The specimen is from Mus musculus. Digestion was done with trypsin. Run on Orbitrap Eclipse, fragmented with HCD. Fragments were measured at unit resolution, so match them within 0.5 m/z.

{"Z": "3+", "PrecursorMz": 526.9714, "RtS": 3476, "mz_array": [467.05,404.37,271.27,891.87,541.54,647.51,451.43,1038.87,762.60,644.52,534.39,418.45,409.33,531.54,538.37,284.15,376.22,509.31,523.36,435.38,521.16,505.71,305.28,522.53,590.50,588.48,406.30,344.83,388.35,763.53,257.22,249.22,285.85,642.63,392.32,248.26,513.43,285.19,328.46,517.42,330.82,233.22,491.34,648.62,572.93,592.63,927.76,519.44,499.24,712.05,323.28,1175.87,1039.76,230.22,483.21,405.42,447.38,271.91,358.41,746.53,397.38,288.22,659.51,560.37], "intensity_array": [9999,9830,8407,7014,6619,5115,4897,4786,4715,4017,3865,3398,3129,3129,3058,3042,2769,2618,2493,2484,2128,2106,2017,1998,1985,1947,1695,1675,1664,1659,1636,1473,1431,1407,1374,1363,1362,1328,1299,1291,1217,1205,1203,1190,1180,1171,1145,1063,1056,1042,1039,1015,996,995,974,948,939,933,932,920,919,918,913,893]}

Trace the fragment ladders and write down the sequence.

A neutral mass of 1577.892 Da follows from the precursor at m/z 526.9714 with charge 3+.

Reading the y ions from the C-terminus, with water plus a proton (19.018) as the start:
y2 288.22: +269.20 = a gap (could be L/I + R, in either order)
y3 435.38: +147.16 = F
y4 534.39: +99.01 = V
y5 647.51: +113.12 = L/I
y6 762.60: +115.09 = D
y8 1038.87: +276.27 = a gap (could be E + F, or E + M(+15.99), or L/I + Y, in either order)
y9 1175.87: +137.00 = H
Beyond the last y ion, up to the whole peptide (MH+): 403.03 = V with the terminal +304.21

b series (read from the N-terminus; start 1.007, a proton):
b1 404.37: +403.36 = V with the terminal +304.21
b2 541.54: +137.17 = H

The steps fix [+304.2071]-VH[gap 276.27]DLVF[gap 269.20], where a mass stands for residues that they leave open. L is written for L/I.

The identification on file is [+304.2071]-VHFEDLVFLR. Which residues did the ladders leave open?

276.27 = FE (calculated 276.111)
269.20 = LR (calculated 269.185)
Its calculated mass is 1577.889 Da, and the precursor gives 1577.892.

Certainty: near certain, 99%
Marked peaks:
y2 +LR 288.22
y3 +F 435.38
y4 +V 534.39
y5 +L 647.51
y6 +D 762.60
y8 +FE 1038.87
y9 +H 1175.87
y9^2+ 588.48
b1 +[+304.2071]-V 404.37
b2 +H 541.54
b3^2+ +F 344.83
b4^2+ +E 409.33
b5^2+ +D 467.05
b7^2+ +LV 572.93
y4-NH3 517.42
a2 513.43
b2^2+ or y2-NH3 271.27
b6^2+ or b2-H2O 523.36
precursor-H2O^3+ 521.16
b1 isotope 405.42
y5 isotope 648.62
y6 isotope 763.53
y8 isotope 1039.76